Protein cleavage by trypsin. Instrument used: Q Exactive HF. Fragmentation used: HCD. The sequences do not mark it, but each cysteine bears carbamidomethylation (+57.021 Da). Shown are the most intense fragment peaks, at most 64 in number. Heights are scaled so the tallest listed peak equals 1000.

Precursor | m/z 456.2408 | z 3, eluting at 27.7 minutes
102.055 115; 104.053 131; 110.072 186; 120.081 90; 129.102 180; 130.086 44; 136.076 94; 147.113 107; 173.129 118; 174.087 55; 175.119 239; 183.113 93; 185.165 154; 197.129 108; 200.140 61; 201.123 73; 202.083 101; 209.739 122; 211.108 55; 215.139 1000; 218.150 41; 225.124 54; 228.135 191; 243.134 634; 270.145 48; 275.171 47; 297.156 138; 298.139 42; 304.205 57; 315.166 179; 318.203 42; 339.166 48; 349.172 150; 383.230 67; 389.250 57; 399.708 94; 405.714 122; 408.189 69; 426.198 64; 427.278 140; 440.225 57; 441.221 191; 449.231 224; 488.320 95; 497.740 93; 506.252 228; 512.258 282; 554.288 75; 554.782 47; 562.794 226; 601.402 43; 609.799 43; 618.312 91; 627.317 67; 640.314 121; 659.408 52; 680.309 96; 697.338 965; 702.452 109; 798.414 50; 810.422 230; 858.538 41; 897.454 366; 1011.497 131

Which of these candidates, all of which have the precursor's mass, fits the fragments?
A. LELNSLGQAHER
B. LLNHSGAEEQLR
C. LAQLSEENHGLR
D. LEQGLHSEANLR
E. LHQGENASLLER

Answer A: LELNSLGQAHER. Matched ions (b and y): 15 for A, 2 for B, 2 for C, 4 for D and 2 for E.

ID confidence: almost certain
Peaks accounted for:
immonium E: 102.06
immonium H: 110.07
SL-CO internal: 173.13
NS-CO internal: 174.09
y1: 175.12
SL-H2O internal: 183.11
LN-CO internal: 200.14
SL internal: 201.12
NS internal: 202.08
a2: 215.14
b2-H2O: 225.12
LN internal: 228.14
b2: 243.13
LNS-H2O internal: 297.16
LNS internal: 315.17
y6²⁺: 349.17
y7²⁺: 405.71
y8-H2O²⁺: 440.23
y3: 441.22
y8²⁺: 449.23
y9-NH3²⁺: 497.74
y9²⁺: 506.25
y4: 512.26
y10²⁺: 562.79
y11-H2O²⁺: 618.31
y11²⁺: 627.32
y5: 640.31
y6-NH3: 680.31
y6: 697.34
y7: 810.42
y8: 897.45
y9: 1011.50